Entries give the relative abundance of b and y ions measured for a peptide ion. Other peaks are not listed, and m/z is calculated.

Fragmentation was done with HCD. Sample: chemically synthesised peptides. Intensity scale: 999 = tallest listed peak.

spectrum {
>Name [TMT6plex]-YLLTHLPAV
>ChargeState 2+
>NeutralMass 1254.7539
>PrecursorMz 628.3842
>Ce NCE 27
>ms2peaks
286.176 [999][y3] 429.258 [460][b5++] 485.800 [390][b6++] 970.592 [370][b6]
569.845 [160][b8++] 857.508 [150][b5] 399.260 [80][y4] 720.449 [70][b4]
534.326 [50][b7++] 189.123 [20][y2] 506.318 [10][b2]
}

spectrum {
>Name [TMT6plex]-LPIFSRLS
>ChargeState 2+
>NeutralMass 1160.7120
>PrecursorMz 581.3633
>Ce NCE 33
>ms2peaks
819.472 [999][y7] 343.254 [899][b1] 472.300 [440][b6++] 528.842 [150][b7++]
553.391 [150][b3] 700.460 [100][b4] 219.134 [50][y2] 609.336 [50][y5]
410.240 [40][y7++] 787.492 [30][b5] 440.307 [20][b2] 462.267 [20][y4]
722.420 [20][y6]
}

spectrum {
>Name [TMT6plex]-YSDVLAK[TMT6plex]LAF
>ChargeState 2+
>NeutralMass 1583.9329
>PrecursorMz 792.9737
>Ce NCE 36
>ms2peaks
595.292 [999][b3] 618.374 [888][b7++] 710.434 [666][b9++] 674.916 [555][b8++]
807.445 [444][b5] 1192.714 [407][y9] 878.482 [370][b6] 694.361 [333][b4]
990.655 [333][y7] 393.234 [296][b1] 778.502 [296][y5] 707.465 [222][y4]
891.586 [222][y6] 1105.682 [111][y8] 166.086 [74][y1] 480.266 [74][b2]
596.861 [74][y9++]
}

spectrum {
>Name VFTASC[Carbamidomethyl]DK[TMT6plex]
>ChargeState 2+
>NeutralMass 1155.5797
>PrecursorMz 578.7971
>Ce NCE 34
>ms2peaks
738.365 [999][y4] 910.450 [639][y6] 809.402 [579][y5] 651.333 [569][y3]
376.276 [559][y1] 491.303 [559][y2] 247.144 [500][b2] 348.192 [220][b3]
369.686 [80][y4++]
}

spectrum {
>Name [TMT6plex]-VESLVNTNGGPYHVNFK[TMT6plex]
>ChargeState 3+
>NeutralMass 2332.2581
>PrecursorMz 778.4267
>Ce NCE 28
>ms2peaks
637.387 [999][y3] 799.412 [709][b13++] 736.456 [629][y4] 848.946 [529][b14++]
437.261 [440][y5++] 567.319 [350][y7++] 757.466 [300][b5] 595.830 [280][y8++]
624.340 [280][y9++] 873.514 [280][y5] 376.276 [250][y1] 1200.642 [240][b10]
905.968 [210][b15++] 658.397 [190][b4] 788.907 [140][y12++] 329.239 [120][b1]
938.499 [120][y15++] 871.509 [110][b6] 1086.599 [110][b8] 458.281 [100][b2]
1143.621 [100][b9] 1460.758 [100][b12] 523.344 [90][y2] 1003.021 [90][y16++]
1133.630 [90][y7] 545.313 [70][b3]
}

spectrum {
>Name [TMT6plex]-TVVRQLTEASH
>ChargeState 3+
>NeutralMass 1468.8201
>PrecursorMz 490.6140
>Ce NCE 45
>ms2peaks
156.077 [999][y1] 430.286 [569][b2] 331.218 [310][b1] 578.848 [220][b8++]
243.109 [140][y2] 529.355 [140][b3] 343.232 [100][b4++] 514.327 [80][b7++]
407.261 [50][b5++] 463.803 [40][b6++] 314.146 [30][y3] 614.367 [30][b9++]
685.456 [30][b4] 544.236 [10][y5]
}

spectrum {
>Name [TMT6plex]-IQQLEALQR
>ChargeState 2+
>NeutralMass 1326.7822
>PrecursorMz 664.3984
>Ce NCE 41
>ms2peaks
599.371 [999][b3] 175.119 [969][y1] 841.498 [849][b5] 487.299 [659][y4]
471.313 [619][b2] 343.254 [599][b1] 712.456 [490][b4] 912.535 [480][b6]
985.543 [350][y8] 729.425 [180][y6] 303.178 [160][y2] 616.341 [140][y5]
416.262 [120][y3] 1025.619 [80][b7]
}

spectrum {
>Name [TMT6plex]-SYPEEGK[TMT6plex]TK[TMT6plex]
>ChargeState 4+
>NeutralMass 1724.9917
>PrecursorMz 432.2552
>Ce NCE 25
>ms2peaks
416.252 [999][y7+++] 480.266 [729][b2] 510.826 [360][y5++] 575.348 [270][y6++]
623.874 [260][y7++] 446.305 [160][y4++] 376.276 [30][y1] 477.323 [30][y2]
417.794 [20][y3++]
}

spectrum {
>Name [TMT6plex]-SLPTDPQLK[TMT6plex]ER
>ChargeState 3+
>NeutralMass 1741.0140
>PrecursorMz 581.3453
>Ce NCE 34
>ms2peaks
500.311 [999][y6++] 743.414 [380][b5] 430.286 [200][b2] 317.202 [170][b1]
175.119 [90][y1] 999.615 [50][y6] 656.875 [40][y9++] 628.387 [30][b4]
774.503 [20][y4] 451.785 [10][y5++] 713.417 [10][y10++] 784.458 [10][b10++]
902.562 [10][y5] 1312.742 [10][y9]
}

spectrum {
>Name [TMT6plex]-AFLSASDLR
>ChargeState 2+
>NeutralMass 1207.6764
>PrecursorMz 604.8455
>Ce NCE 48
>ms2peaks
288.203 [999][y2] 175.119 [529][y1] 301.207 [350][b1] 448.276 [290][b2]
561.360 [130][b3] 648.392 [90][b4] 719.429 [30][b5] 921.488 [30][b7]
403.230 [10][y3] 761.415 [10][y7] 806.461 [10][b6] 908.484 [10][y8]
}

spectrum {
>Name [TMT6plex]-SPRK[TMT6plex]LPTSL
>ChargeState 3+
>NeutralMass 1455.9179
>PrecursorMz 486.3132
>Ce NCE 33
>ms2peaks
219.134 [999][y2] 417.234 [947][y4] 570.869 [578][y8++] 132.102 [526][y1]
317.202 [526][b1] 285.682 [263][b3++] 520.853 [263][b5++] 464.311 [210][b4++]
530.318 [210][y5] 320.182 [158][y3] 444.292 [105][y6++]
}

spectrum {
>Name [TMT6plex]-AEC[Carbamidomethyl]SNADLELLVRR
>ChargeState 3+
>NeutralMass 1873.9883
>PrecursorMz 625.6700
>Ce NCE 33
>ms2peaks
449.795 [999][y7++] 977.420 [562][b7] 175.119 [437][y1] 850.946 [375][b13++]
328.732 [312][y5++] 590.281 [125][b3] 723.380 [125][y12++] 791.356 [125][b5]
301.207 [62][b1] 430.250 [62][b2] 656.457 [62][y5] 677.313 [62][b4]
1219.546 [62][b9]
}

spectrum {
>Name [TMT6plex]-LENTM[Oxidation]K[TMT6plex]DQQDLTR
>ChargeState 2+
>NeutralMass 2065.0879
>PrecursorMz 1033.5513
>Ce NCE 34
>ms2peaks
760.395 [999][y6] 389.251 [889][y3] 175.119 [300][y1] 472.297 [290][b2]
343.254 [250][b1] 687.387 [150][b4] 586.340 [140][b3] 1306.708 [130][b7]
276.167 [110][y2] 875.422 [110][y7] 504.278 [90][y4] 632.336 [50][y5]
797.906 [50][y11++] 839.430 [50][b10++] 946.495 [40][b12++] 616.843 [30][y8++]
653.857 [30][b7++] 1232.680 [30][y8] 834.423 [20][b5]
}

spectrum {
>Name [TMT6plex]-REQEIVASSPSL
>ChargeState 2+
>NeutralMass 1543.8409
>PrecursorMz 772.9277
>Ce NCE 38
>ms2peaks
316.187 [999][y3] 492.787 [500][b6++] 528.306 [450][b7++] 219.134 [320][y2]
571.822 [310][b8++] 773.440 [210][y8] 615.338 [160][b9++] 772.415 [150][b4]
1229.669 [130][b9] 403.219 [120][y4] 885.499 [110][b5] 984.568 [110][b6]
1055.605 [110][b7] 386.271 [70][b1] 1142.637 [70][b8] 707.380 [50][b11++]
515.314 [40][b2] 132.102 [30][y1] 643.372 [30][b3] 663.864 [20][b10++]
}